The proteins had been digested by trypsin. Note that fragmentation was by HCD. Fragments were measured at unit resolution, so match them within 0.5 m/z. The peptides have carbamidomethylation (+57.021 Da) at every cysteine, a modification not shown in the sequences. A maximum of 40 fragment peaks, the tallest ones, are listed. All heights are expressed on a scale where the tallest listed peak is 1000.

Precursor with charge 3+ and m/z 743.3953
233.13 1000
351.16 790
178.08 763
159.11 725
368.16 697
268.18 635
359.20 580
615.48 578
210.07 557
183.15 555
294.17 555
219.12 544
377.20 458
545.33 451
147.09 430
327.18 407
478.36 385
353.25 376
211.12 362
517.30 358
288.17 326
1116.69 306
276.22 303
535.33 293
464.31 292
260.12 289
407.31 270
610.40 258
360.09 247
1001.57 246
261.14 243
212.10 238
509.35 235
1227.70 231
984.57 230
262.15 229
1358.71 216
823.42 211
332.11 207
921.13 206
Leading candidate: FIKPLGLTNQDEQEHALFK
Confidence: 99%
Modifications: none
Formula: C102H158N26O30
Intensity explained: 28%
Cleavages seen: 8 of 18
Neutral mass: 2227.164 Da
Peptide ends: one end was not made by the enzyme
Stretches of unproven order: F1-T8, N9-Q10, E12-E14
Fragment annotation:
m/z 233.13: a2
m/z 615.48: y5
m/z 294.17: y2
m/z 147.09: y1
m/z 478.36: y4
m/z 1116.69: y9
m/z 276.22: y2-H2O
m/z 407.31: y3
m/z 1001.57: y8
m/z 1227.70: b11
m/z 1358.71: y11